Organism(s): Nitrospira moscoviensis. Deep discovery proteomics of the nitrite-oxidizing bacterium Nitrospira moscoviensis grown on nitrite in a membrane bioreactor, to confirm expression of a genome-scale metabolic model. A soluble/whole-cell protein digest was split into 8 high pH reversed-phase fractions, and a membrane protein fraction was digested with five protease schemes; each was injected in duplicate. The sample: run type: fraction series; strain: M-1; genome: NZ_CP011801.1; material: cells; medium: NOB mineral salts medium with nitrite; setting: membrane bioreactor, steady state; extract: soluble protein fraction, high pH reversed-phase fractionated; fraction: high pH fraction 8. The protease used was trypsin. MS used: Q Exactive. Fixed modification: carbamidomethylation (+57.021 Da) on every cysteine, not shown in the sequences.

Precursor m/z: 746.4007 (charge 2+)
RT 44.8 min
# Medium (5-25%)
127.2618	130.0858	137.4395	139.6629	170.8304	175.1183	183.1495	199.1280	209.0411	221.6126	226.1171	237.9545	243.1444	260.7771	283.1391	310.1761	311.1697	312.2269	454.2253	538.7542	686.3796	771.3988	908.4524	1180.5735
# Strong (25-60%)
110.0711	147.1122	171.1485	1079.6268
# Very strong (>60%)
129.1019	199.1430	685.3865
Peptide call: VVLANSHGFIGSYK [0.99]
Modifications: none; Mass error: -0.9 ppm; Explained intensity: 55%; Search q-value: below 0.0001; From protein: Peptidase U62 (pmbA, A0A0K2GA68); Location: 170-183; Precursor neutral mass: 1490.787 Da
Fragment ions:
| m/z | ion |
|---|---|
| 110.0711 | immonium H |
| 129.1019 | y1-H2O |
| 130.0858 | y1-NH3 |
| 147.1122 | y1 |
| 171.1485 | a2 |
| 199.1430 | b2 |
| 310.1761 | y2 |
| 312.2269 | b3 |
| 454.2253 | y4 |
| 771.3988 | y7 |
| 908.4524 | y8 |
| 1180.5735 | y11 |